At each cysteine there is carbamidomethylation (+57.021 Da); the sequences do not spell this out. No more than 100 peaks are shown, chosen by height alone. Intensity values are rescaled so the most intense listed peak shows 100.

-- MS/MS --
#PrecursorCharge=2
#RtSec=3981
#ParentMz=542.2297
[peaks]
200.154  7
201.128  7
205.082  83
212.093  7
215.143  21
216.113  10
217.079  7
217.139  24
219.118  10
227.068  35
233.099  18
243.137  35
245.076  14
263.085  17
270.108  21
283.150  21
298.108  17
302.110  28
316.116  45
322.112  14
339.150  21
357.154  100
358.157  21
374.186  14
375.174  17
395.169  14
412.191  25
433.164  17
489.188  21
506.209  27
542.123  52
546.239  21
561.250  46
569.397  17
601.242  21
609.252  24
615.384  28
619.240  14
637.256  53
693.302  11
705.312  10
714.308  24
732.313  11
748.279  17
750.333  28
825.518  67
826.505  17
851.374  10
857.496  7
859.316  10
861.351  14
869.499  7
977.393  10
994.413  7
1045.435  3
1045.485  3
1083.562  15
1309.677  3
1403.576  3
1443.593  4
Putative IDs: {"WSTMMLEDA": 0.99}
Formula: C46H70N10O16S2
Calculated mass: 1082.4413 Da
Error: +3.3 ppm
Bond coverage: 6 of 8
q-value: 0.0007
Neutral mass: 1082.445 Da
Residues whose order the peaks leave open: W1-T3
Fragment annotation: 357.154 -> b3-H2O, 205.082 -> y2, 637.256 -> b5, 316.116 -> y3-H2O, 750.333 -> b6, 506.209 -> b4, 358.157 -> b3-H2O 13C, 375.174 -> b3, 861.351 -> b7-H2O, 619.240 -> b5-H2O, 732.313 -> b6-H2O, 994.413 -> b8

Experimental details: The biological material was derived from Oncorhynchus mykiss. The sample: material: posterior intestinal mucosa; treatment: Yersinia ruckeri biotype 2 (A7959-11) bath exposure; time: 3 days post exposure; extract: FASP tryptic digest. The digest was prepared with trypsin. MS used: TripleTOF 5600.